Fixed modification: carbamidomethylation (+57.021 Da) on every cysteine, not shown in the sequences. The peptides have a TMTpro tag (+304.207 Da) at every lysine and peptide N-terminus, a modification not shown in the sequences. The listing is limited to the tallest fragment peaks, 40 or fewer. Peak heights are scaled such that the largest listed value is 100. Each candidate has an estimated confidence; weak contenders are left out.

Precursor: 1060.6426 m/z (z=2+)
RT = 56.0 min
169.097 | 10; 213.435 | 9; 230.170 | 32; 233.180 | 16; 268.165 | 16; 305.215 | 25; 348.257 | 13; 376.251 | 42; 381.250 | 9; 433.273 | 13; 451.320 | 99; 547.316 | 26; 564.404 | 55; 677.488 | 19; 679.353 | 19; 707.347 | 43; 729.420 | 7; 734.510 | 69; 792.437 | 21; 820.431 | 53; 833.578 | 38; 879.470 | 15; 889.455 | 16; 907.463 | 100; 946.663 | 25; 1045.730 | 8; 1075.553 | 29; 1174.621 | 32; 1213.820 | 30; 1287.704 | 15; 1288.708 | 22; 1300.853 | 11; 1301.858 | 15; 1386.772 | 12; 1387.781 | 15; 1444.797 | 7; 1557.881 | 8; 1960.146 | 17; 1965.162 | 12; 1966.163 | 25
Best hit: AGNCLSPAVIVGLLK (99%)
Mods: only the fixed ones | Chemical formula: C83[13C]14H168N20[15N]4O25S | Theoretical neutral mass: 2119.2684 Da | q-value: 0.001 | Source protein: D-3-phosphoglycerate dehydrogenase (PHGDH, O43175) | Organism: Homo sapiens | Residues whose order the peaks leave open: P7-A8
Matched peaks: 451.320 y1 +K; 564.404 y2 +L; 677.488 y3 +L; 734.510 y4 +G; 833.578 y5 +V; 946.663 y6 +I; 1045.730 y7 +V; 1213.820 y9 +PA; 1300.853 y10 +S; 376.251 b1 +A; 433.273 b2 +G; 547.316 b3 +N; 707.347 b4 +C; 820.431 b5 +L; 907.463 b6 +S; 1075.553 b8 +PA; 1174.621 b9 +V; 1287.704 b10 +I; 1386.772 b11 +V; 889.455 b6-H2O; 348.257 a1; 679.353 a4; 792.437 a5; 879.470 a6; 169.097 int PA; 268.165 int PAV; 381.250 int PAVI; 305.215 cleaved tag; 1288.708 b10 isotope; 1301.858 y10 isotope; 1387.781 b11 isotope

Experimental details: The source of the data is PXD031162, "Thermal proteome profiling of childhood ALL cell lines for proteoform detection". The analysed material came from Homo sapiens. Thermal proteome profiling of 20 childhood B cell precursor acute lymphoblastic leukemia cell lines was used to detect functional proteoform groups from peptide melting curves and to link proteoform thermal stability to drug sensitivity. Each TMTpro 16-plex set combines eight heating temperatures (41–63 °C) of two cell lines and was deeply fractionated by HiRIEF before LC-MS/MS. Sample details: material: cells; health: childhood B cell precursor acute lymphoblastic leukemia; extract: soluble protein after heat treatment; fraction: 56. Digestion protease: trypsin. The measurements used Q Exactive HF as the mass spectrometer and HCD for fragmentation.